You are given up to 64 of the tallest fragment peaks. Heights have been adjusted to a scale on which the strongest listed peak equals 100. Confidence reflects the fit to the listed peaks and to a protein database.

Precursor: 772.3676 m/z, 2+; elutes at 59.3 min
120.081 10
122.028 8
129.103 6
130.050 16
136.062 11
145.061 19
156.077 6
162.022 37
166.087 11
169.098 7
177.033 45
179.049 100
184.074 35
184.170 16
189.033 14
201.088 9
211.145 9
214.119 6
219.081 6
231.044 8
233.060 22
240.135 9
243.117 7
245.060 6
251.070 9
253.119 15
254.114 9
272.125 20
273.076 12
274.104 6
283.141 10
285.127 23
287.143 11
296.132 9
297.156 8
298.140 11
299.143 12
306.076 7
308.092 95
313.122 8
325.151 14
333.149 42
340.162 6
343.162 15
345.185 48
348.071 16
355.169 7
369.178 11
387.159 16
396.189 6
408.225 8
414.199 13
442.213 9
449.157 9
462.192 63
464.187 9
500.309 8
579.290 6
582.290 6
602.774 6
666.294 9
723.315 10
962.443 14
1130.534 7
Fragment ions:
ion	m/z
y1 +F	166.087
y2 +S	253.119
y6	666.294
y7 +G	723.315
y10 +PAA	962.443
y12 +PA	1130.534
b2 +EA	201.088
b3 +A	272.125
b4 +A	343.162
b5 +A	414.199
b7 +PA	582.290
b3-H2O	254.114
b4-H2O	325.151
b5-H2O	396.189
F immonium	120.081
Matches:
  EAAAAPAPAAGPGQMSF | 0.99
Calculated monoisotopic mass: 1542.7137 Da; Bonds covered: 9 of 16; Taxon: Mus musculus; Observed mass: 1542.721 Da

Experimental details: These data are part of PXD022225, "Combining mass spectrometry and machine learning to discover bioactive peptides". Organism: Mus musculus. Conditions of this sample: material: liver; strain: C57BL/KS; genotype: Lepr db/+; health: lean control; time: age 15 weeks. The peptides were not produced by a protease digestion step. Precursor fragmentation: HCD.